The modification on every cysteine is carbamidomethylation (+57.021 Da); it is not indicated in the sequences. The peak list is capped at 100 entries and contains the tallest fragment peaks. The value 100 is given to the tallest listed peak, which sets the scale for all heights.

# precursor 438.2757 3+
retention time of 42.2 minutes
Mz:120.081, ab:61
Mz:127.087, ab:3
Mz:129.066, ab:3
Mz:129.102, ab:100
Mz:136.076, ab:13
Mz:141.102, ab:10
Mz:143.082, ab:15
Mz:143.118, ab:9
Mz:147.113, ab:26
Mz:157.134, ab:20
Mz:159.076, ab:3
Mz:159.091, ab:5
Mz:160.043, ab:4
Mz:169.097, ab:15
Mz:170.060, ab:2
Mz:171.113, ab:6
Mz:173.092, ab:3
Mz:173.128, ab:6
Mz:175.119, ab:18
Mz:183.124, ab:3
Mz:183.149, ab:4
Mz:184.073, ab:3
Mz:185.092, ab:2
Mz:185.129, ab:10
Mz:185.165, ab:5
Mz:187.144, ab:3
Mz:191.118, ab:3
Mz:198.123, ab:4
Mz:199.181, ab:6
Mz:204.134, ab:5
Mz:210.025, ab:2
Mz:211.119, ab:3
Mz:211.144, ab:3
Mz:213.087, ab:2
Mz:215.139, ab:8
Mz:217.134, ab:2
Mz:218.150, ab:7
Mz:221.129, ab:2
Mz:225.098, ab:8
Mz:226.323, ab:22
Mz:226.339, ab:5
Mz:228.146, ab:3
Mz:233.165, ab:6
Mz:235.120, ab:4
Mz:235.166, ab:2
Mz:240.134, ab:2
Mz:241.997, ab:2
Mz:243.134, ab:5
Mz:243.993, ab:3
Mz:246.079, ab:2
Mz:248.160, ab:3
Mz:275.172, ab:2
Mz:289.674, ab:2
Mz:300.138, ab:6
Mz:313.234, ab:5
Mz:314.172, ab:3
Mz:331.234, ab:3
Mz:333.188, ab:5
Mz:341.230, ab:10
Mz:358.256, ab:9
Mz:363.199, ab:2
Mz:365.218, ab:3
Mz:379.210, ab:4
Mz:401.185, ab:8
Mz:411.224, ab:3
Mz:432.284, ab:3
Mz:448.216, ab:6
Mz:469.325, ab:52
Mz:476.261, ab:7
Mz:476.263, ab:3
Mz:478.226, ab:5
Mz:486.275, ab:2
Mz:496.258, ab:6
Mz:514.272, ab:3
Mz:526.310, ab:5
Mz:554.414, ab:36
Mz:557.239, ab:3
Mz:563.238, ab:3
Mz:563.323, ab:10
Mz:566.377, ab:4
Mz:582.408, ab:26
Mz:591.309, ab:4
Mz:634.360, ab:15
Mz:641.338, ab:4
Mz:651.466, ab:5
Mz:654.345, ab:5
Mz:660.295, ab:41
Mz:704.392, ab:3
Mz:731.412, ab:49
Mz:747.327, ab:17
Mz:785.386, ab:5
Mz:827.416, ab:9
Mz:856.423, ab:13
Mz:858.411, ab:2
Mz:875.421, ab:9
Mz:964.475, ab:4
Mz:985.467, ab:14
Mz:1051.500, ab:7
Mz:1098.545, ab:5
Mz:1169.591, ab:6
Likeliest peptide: RALKIPAMTIAK
Probability correct: 99%
Modifications: none | Formula: C59H109N17O14S | Monoisotopic mass: 1311.8061 Da | Share of listed intensity explained: 40% | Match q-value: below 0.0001 | Observed mass: 1311.805 Da | Residues whose order the peaks leave open: R1-A2
Marked peaks: {"129.10": "y1-H2O", "147.11": "y1", "211.12": "b2-NH3", "218.15": "y2", "228.15": "b2", "235.17": "b4²⁺", "300.14": "int(PAM)", "313.23": "a3", "331.23": "y3", "341.23": "b3", "401.19": "int(PAMT)", "432.28": "y4", "469.33": "b4", "514.27": "int(PAMTI)", "554.41": "a5", "563.32": "y5", "582.41": "b5", "634.36": "y6", "731.41": "y7"}
Likely co-fragmented peptide: GILLDTSR (2+), giving b2 171.11, y1 175.12, y3 363.20, y4 478.23, y5 591.31, y6 704.39

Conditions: Origin (species): Rattus norvegicus. The study asks how androgen deprivation by orchiectomy changes the visual cortex proteome of male Brown Norway rats. It also tests whether brain-targeted estradiol delivery from DHED prodrug eye drops reverses these changes. The discovery comparison is intact (naive) versus orchiectomized rats, n=5 each; a second set compares orchiectomized rats given DHED or vehicle eye drops for 21 days. Recorded for this sample: strain: Brown Norway; material: visual cortex; treatment: orchiectomy. enzyme=trypsin. Note that the instrument was Orbitrap Exploris 480.